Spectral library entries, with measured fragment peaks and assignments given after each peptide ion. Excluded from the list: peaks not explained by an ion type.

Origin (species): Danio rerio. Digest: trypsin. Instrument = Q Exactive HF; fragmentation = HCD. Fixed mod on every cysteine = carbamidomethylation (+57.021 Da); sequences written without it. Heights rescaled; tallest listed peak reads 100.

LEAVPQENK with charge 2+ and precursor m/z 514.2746
215.140	43	a2
226.119	11	int. PQ
243.134	40	b2
308.156	11	y5^2
314.171	33	b3
615.309	100	y5
785.413	19	y7
How sure: secure

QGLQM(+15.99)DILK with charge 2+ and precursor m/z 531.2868
147.113	80	y1
260.197	52	y2
299.172	29	b3
382.208	22	y6^2
410.204	25	b4-NH3
488.308	30	y4
522.282	100	precursor-H2O^2
635.343	57	y5
671.282	36	b6-H2O
672.273	29	b6-NH3
746.382	42	y6-NH3
763.398	31	y6
784.365	23	b7-H2O
How sure: secure

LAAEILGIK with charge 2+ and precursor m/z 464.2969
157.134	71	a2
185.128	49	b2
317.221	20	y3
543.387	23	y5
672.431	28	y6
743.467	100	y7
814.501	74	y8
How sure: secure

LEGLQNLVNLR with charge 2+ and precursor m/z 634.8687
175.119	29	y1
215.140	65	a2
243.134	68	b2
288.203	18	y2
300.156	64	b3
402.250	34	y3
501.315	54	y4
614.398	38	y5
728.441	77	y6
856.497	100	y7
1026.597	98	y9
How sure: secure